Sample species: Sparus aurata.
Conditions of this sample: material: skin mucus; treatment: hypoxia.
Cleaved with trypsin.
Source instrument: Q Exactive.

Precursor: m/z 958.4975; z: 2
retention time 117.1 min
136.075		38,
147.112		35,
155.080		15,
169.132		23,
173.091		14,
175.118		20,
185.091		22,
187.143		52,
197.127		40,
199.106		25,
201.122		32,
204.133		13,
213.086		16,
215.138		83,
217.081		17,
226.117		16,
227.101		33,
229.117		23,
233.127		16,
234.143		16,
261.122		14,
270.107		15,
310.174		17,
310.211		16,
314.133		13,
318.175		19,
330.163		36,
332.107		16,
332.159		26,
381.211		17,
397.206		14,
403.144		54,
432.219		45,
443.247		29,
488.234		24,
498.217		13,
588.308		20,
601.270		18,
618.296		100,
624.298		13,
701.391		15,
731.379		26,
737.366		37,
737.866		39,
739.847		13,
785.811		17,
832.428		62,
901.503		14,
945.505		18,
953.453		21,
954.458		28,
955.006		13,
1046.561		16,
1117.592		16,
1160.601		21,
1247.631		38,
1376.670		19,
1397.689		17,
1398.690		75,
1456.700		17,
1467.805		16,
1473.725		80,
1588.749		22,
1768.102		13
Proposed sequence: ITIDPESNTITIWNNGK (0.90)
Modified residues: none
Chemical formula: C84H134N22O29
Monoisotopic mass: 1914.9687 Da
Share of listed intensity explained: 63%
Backbone bonds with an ion: 15 of 16
From protein: DNA topoisomerase 2 (TOP2B, A0A671W9N2)
Precursor neutral mass: 1914.980 Da
Order not fixed by the main ion series: I1-T2
Fragment ions:
* 618.296 = y5
* 215.138 = b2
* 1473.725 = y13
* 832.428 = y7
* 187.143 = a2
* 432.219 = y4
* 197.127 = b2-H2O
* 737.866 = y13++ M+1
* 1247.631 = y11
* 737.366 = y13++
* 330.163 = internal-TID
* 147.112 = y1
* 227.101 = internal-PE
* 201.122 = internal-ID-CO
* 443.247 = b4
* 731.379 = y6
* 199.106 = internal-PE-CO
* 229.117 = internal-ID
* 1588.749 = y14
* 185.091 = internal-DP-CO
* 953.453 = b9-H2O
* 1160.601 = y10
* 318.175 = y3
* 1376.670 = y12
* 601.270 = y5-NH3
* 945.505 = y8
* 1456.700 = y13-NH3
* 217.081 = internal-ES
* 310.211 = b3-H2O
* 213.086 = internal-DP
* 1046.561 = y9
* 204.133 = y2
* 314.133 = internal-PES